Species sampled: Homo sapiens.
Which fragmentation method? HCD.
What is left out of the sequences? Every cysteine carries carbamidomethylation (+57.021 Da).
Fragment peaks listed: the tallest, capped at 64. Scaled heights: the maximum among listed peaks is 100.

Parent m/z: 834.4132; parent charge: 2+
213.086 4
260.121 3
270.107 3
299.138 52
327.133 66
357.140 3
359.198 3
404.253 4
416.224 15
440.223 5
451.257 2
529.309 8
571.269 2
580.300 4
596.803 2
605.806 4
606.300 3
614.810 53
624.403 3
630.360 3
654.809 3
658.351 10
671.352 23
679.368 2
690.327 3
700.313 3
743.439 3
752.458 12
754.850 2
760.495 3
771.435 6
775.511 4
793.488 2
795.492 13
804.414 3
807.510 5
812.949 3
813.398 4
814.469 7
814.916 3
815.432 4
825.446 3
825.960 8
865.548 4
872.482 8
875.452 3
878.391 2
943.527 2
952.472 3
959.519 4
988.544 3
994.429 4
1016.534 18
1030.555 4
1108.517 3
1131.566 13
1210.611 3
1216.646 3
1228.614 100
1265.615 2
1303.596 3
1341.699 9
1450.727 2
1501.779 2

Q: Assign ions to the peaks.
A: PD internal at 213.086, PDG internal at 270.107, a2 at 299.138, b2 at 327.133, PDGS internal at 357.140, y4 at 416.224, y5 at 529.309, PDGSTI internal at 571.269, y12-H2O++ at 605.806, y12-NH3++ at 606.300, y12++ at 614.810, y6 at 658.351, y13++ at 671.352, y7 at 771.435, y8 at 872.482, y9 at 959.519, y10 at 1016.534, y11 at 1131.566, y12-H2O at 1210.611, y12 at 1228.614, y13 at 1341.699

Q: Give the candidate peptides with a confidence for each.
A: YYLPDGSTIEIGPSR
Estimated confidence: 99%
Also possible: none

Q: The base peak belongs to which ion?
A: The peak at m/z 1228.614 comes from y12, that is, the last 12 residues (PDGSTIEIGPSR), charge 1+.

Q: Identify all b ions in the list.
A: b2.